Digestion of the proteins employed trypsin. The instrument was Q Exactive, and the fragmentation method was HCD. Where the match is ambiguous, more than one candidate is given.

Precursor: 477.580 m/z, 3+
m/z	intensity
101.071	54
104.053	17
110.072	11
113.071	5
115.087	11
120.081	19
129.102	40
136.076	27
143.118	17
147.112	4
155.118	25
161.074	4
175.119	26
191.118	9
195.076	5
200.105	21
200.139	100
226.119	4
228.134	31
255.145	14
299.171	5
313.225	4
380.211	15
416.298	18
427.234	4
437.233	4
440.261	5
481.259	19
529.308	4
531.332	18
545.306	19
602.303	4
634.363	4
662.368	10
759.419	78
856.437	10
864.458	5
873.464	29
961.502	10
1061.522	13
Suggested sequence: (+57.02)-AVAAGMNPMDLKR
Match confidence: 0.70
Neutral mass: 1429.718 Da
Peaks accounted for:
101.07: a1
104.05: imm(M)
175.12: y1
200.11: internal AAG
200.14: a2
228.13: b2
299.17: b3
380.21: y6^2+
416.30: y3
427.23: b5
437.23: y7^2+
531.33: y4
602.30: y11^2+
662.37: y5
759.42: y6
856.44: y7-NH3
873.46: y7
1061.52: y9